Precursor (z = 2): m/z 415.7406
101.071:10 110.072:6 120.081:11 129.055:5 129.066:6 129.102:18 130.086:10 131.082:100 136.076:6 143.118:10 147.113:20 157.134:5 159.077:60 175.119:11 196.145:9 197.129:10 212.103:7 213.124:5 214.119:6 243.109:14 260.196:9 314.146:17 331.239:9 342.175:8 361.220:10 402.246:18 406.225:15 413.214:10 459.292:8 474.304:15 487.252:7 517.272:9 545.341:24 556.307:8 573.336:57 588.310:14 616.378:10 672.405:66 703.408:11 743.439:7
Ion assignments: 147.113 y1 +K, 260.196 y2 +L, 331.239 y3 +A, 459.292 y4 +Q, 573.336 y5 +N, 672.405 y6 +V, 743.439 y7 +A, 159.077 b2 +SA, 129.102 y1-H2O, 130.086 y1-NH3, 556.307 y5-NH3, 131.082 a2, 214.119 int. VN, 243.109 int. NQ, 314.146 int. NQA, 342.175 int. VNQ, 413.214 int. AVNQ, 101.071 Imm-Q
Putative IDs:
- SAVNQALK (confidence 99%)
Molecular formula: C35H63N11O12
Precursor error: +1.1 ppm
Bonds covered: 7 of 7
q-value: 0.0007
From protein: Lysine-arginine-ornithine-binding periplasmic family protein (C7S16_1465, A0AAW9D596)
Protein positions: 234-241
Residues the ladder does not order: none

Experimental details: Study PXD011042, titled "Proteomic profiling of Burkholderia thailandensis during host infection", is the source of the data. The study covers Homo sapiens and Burkholderia thailandensis. Sample details: extract: total lysate (input); fraction: gel band 9. The digest was prepared with trypsin. Instrument used: Q Exactive.